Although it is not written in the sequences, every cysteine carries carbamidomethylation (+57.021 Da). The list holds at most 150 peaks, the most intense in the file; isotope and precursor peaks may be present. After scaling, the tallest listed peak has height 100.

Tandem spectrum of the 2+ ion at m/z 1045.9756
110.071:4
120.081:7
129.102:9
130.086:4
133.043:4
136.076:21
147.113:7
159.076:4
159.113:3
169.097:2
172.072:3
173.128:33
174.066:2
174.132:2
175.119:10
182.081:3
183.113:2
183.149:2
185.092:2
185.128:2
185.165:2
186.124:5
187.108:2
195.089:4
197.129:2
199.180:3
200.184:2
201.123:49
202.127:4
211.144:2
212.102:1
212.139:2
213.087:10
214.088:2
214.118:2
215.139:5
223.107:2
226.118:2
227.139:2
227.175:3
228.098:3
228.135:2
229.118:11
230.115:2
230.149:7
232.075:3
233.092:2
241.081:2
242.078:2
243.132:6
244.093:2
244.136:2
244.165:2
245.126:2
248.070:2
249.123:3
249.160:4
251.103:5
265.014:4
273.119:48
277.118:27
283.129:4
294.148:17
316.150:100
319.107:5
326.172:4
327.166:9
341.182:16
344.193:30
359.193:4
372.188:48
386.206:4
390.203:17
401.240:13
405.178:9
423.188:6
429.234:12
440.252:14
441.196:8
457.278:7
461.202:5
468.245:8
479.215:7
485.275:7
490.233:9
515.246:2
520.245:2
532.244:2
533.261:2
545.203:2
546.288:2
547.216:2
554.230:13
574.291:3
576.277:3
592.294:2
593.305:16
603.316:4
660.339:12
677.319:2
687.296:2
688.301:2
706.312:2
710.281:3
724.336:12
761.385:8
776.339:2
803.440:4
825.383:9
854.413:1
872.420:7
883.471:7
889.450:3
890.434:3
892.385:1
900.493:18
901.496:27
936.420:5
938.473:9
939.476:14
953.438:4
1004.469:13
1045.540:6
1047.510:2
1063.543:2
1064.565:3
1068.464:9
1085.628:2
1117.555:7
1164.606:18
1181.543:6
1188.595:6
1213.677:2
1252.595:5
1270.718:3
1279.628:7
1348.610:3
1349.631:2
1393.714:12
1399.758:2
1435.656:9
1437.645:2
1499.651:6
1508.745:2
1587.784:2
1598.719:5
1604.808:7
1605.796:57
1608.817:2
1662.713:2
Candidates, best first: {"SIDIYSCALDQTGLMEM[Oxidation]K": "firm"}
PTMs: oxidation on M17
Cleavages seen: 14 of 17
Order not shown by the fragments: S1-I2, S6-C7, G13-L14
Peak identities:
mz,ion
129.10,y1-H2O
130.09,y1-NH3
133.04,imm(C(cam))
136.08,imm(Y)
147.11,y1
173.13,a2
174.13,a2 13C
183.11,b2-H2O
201.12,b2
202.13,b2 13C
230.15,y2-CH4SO
277.12,y2-NH3
294.15,y2
316.15,b3
319.11,int. SCA
359.19,y3-CH4SO
401.24,a4
405.18,y3-H2O
423.19,y3
429.23,b4
479.22,int. DIYS
490.23,y4-CH4SO
554.23,y4
574.29,b5-H2O
592.29,b5
603.32,y5-CH4SO
660.34,y6-CH4SO
724.34,y6
761.39,y7-CH4SO
825.38,y7
892.39,b8-H2O
936.42,y8-NH3
953.44,y8
1004.47,y9-CH4SO
1068.46,y9
1117.56,y10-CH4SO
1181.54,y10
1188.60,y11-CH4SO
1252.60,y11
1435.66,y13-CH4SO
1499.65,y13
1598.72,y14-CH4SO
1662.71,y14

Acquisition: Organisms in this study: Spodoptera frugiperda and Trichoplusia ni. Sample details: strain: Sf21; material: cells; extract: tryptic peptides, high pH reversed-phase prefractionated; method: MaxQuant Andromeda peak list, HCD FTMS. Proteins were digested with trypsin. Fragment peaks have been charge-reduced to 1+ wherever their charge could be determined.